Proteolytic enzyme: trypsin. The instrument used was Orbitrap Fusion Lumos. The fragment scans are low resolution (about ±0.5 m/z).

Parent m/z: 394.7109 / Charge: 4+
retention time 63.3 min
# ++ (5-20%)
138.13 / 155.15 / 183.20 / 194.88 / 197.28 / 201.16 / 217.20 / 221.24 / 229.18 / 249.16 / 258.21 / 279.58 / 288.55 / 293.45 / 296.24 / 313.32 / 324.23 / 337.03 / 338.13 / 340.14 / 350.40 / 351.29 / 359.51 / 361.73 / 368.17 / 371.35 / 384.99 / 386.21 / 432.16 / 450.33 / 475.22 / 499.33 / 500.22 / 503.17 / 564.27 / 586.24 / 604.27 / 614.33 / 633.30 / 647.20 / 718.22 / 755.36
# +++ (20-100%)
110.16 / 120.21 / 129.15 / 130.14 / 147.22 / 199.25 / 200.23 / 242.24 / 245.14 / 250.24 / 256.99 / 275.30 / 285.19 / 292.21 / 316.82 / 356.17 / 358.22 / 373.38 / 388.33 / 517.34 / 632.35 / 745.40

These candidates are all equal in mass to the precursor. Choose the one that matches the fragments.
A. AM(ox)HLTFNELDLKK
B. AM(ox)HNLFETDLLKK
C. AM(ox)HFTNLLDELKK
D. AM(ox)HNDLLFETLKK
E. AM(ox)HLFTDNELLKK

Which one? C, AM(ox)HFTNLLDELKK.

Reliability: near certain
Annotation:
147.22 → y1
275.30 → y2
388.33 → y3
517.34 → y4
632.35 → y5
745.40 → y6
373.38 → y6²⁺
356.17 → b3
503.17 → b4
604.27 → b5
718.22 → b6
129.15 → y1-H2O
499.33 → y4-H2O
614.33 → y5-H2O
475.22 → a4
110.16 → Imm-H
120.21 → Imm-F
633.30 → y5 M+1